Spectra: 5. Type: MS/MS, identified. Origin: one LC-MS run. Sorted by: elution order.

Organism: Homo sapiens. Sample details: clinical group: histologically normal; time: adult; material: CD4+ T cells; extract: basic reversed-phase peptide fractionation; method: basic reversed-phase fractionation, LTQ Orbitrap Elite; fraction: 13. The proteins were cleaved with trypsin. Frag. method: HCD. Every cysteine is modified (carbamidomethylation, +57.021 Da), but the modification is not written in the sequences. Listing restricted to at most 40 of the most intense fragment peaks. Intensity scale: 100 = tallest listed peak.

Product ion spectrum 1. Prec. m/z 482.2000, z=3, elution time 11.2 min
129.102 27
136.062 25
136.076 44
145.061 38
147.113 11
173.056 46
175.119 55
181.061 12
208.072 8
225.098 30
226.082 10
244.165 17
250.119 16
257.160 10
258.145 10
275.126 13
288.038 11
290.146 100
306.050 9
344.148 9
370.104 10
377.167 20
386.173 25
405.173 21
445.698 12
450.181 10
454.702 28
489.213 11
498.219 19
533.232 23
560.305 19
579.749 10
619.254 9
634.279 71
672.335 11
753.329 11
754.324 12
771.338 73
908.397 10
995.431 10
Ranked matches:
1. (+43.01)-ENYSHHTQDDR 0.99
Formula: C57H81N21O24
Interpreted peaks:
129.102 27 none
136.062 25 none
136.076 44 imm(Y)
145.061 38 a1
147.113 11 none
173.056 46 b1
175.119 55 y1
181.061 12 none
208.072 8 none
225.098 30 internal SH
226.082 10 none
244.165 17 none
250.119 16 none
257.160 10 none
258.145 10 none
275.126 13 internal HH
288.038 11 none
290.146 100 y2
306.050 9 none
344.148 9 none
370.104 10 none
377.167 20 y6-H2O 2+
386.173 25 y6 2+
405.173 21 y3
445.698 12 y7-H2O 2+
450.181 10 none
454.702 28 y7 2+
489.213 11 y8-H2O 2+
498.219 19 y8 2+
533.232 23 y4
560.305 19 none
579.749 10 y9 2+
619.254 9 none
634.279 71 y5
672.335 11 none
753.329 11 y6-H2O
754.324 12 none
771.338 73 y6
908.397 10 y7
995.431 10 y8

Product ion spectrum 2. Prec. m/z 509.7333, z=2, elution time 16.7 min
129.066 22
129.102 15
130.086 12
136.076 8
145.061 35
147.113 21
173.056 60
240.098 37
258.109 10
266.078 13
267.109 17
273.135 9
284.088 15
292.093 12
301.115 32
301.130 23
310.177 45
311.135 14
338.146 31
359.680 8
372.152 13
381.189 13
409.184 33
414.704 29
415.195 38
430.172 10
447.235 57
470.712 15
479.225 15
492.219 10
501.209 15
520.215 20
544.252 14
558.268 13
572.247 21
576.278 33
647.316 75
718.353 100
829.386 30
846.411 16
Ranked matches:
1. (+43.01)-EQAAEHYK 0.99
Formula: C43H63N13O16
Interpreted peaks:
129.066 22 none
129.102 15 y1-H2O
130.086 12 y1-NH3
136.076 8 imm(Y)
145.061 35 a1
147.113 21 y1
173.056 60 b1
240.098 37 none
258.109 10 none
266.078 13 none
267.109 17 internal EH
273.135 9 internal HY-CO
284.088 15 b2-NH3
292.093 12 none
301.115 32 b2
301.130 23 internal HY
310.177 45 y2
311.135 14 none
338.146 31 internal AEH
359.680 8 y6 2+
372.152 13 b3
381.189 13 none
409.184 33 internal AAEH
414.704 29 y7-H2O 2+
415.195 38 y7-NH3 2+
430.172 10 internal EHY
447.235 57 y3
470.712 15 none
479.225 15 none
492.219 10 none
501.209 15 internal AEHY
520.215 20 none
544.252 14 none
558.268 13 y4-H2O
572.247 21 none
576.278 33 y4
647.316 75 y5
718.353 100 y6
829.386 30 y7-NH3
846.411 16 y7

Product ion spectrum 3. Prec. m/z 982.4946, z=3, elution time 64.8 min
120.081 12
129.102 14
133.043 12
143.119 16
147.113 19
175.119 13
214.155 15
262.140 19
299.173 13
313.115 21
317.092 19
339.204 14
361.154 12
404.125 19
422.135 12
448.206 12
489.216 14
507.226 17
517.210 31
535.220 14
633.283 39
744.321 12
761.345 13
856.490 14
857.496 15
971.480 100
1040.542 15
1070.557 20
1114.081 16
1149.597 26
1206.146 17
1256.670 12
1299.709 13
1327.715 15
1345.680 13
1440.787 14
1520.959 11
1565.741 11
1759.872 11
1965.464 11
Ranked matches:
1. SSCSLIAFN(+0.98)SDRPGVLGIVPLQGQGEDK 0.90
Formula: C126H205N35O44S
Interpreted peaks:
120.081 12 imm(F)
129.102 14 y1-H2O
133.043 12 imm(C(cam))
143.119 16 none
147.113 19 y1
175.119 13 none
214.155 15 none
262.140 19 y2
299.173 13 internal LQG
313.115 21 none
317.092 19 b3-H2O
339.204 14 internal PLQ
361.154 12 internal CSL
404.125 19 b4-H2O
422.135 12 b4
448.206 12 y4
489.216 14 none
507.226 17 a5
517.210 31 b5-H2O
535.220 14 b5
633.283 39 y6
744.321 12 y7-NH3
761.345 13 y7
856.490 14 none
857.496 15 none
971.480 100 y9
1040.542 15 y20 2+
1070.557 20 y10
1114.081 16 y21 2+
1149.597 26 y22 2+
1206.146 17 y23 2+
1256.670 12 none
1299.709 13 none
1327.715 15 none
1345.680 13 none
1440.787 14 none
1520.959 11 none
1565.741 11 none
1759.872 11 none
1965.464 11 none

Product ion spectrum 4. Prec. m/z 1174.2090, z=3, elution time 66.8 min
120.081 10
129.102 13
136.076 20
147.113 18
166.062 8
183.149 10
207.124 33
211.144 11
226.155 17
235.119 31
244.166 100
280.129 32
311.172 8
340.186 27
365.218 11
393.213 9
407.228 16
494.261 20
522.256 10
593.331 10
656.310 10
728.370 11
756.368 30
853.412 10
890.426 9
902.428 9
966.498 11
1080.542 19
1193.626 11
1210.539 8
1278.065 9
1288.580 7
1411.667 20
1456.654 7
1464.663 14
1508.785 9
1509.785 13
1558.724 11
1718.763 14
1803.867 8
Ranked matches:
1. (-17.03)-QAPLEPHPLCGLDFCPTNCHINLMEVSYPK 0.99
Formula: C155H234N40O46S4
Interpreted peaks:
120.081 10 imm(F)
129.102 13 y1-H2O
136.076 20 imm(Y)
147.113 18 y1
166.062 8 none
183.149 10 internal PL-CO
207.124 33 internal PH-CO
211.144 11 internal PL
226.155 17 y2-H2O
235.119 31 internal PH
244.166 100 y2
280.129 32 b3
311.172 8 none
340.186 27 internal PLE
365.218 11 a4
393.213 9 b4
407.228 16 y3
494.261 20 y4
522.256 10 b5
593.331 10 y5
656.310 10 internal PLCGLD
728.370 11 a7
756.368 30 b7
853.412 10 b8
890.426 9 none
902.428 9 none
966.498 11 b9
1080.542 19 y9
1193.626 11 y10
1210.539 8 none
1278.065 9 b22 2+
1288.580 7 none
1411.667 20 b13
1456.654 7 none
1464.663 14 b25 2+
1508.785 9 none
1509.785 13 none
1558.724 11 b14
1718.763 14 b15
1803.867 8 none

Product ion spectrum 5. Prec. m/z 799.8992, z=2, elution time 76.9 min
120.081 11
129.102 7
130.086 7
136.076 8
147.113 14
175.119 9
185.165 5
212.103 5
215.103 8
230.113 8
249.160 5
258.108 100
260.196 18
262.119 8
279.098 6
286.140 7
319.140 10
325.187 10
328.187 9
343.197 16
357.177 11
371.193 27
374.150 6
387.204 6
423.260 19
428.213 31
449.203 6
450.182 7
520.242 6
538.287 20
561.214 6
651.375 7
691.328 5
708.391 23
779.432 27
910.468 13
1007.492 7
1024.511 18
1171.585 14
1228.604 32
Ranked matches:
1. (+43.01)-DVIGFNMAGLDYLK 0.99
Formula: C72H111N17O22S
Interpreted peaks:
120.081 11 imm(F)
129.102 7 y1-H2O
130.086 7 y1-NH3
136.076 8 imm(Y)
147.113 14 y1
175.119 9 none
185.165 5 none
212.103 5 none
215.103 8 none
230.113 8 a2
249.160 5 none
258.108 100 b2
260.196 18 y2
262.119 8 internal FN
279.098 6 internal DY
286.140 7 internal GLD
319.140 10 internal GFN
325.187 10 none
328.187 9 none
343.197 16 a3
357.177 11 internal AGLD
371.193 27 b3
374.150 6 internal NMAG
387.204 6 none
423.260 19 y3
428.213 31 b4
449.203 6 internal GLDY
450.182 7 internal GFNM
520.242 6 none
538.287 20 y4
561.214 6 none
651.375 7 y5
691.328 5 none
708.391 23 y6
779.432 27 y7
910.468 13 y8
1007.492 7 y9-NH3
1024.511 18 y9
1171.585 14 y10
1228.604 32 y11